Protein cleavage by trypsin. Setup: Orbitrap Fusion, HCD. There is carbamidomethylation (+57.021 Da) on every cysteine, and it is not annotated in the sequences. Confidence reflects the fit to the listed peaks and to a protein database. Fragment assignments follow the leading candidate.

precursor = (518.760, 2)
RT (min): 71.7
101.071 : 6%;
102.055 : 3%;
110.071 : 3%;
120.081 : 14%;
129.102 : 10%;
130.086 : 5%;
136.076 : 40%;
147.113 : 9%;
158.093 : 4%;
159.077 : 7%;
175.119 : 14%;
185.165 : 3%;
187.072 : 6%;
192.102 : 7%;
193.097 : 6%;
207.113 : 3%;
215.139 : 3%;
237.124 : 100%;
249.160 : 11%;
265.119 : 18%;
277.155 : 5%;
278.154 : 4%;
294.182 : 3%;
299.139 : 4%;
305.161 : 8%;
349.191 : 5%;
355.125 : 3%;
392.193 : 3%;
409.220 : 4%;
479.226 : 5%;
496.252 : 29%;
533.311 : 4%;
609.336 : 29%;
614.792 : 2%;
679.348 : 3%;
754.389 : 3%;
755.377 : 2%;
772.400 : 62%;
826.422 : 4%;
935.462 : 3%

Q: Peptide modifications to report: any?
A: No, there is none to report.

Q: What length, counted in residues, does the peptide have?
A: It contains 8 residues.

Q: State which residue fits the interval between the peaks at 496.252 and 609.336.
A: The gap is 113.084, which matches leucine or isoleucine (L/I), residue mass 113.084.

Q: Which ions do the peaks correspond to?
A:
175.119	y1 +R
409.220	y3 +SF
496.252	y4 +S
609.336	y5 +I
772.400	y6 +Y
935.462	y7 +Y
265.119	b2 +TY
158.093	y1-NH3
305.161	y2-NH3
392.193	y3-NH3
479.226	y4-NH3
754.389	y6-H2O
755.377	y6-NH3
237.124	a2
249.160	internal-YI-CO
277.155	internal-YI
120.081	F immonium
136.076	Y immonium

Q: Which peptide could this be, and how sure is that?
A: TYYISSFR
Reliability: 99%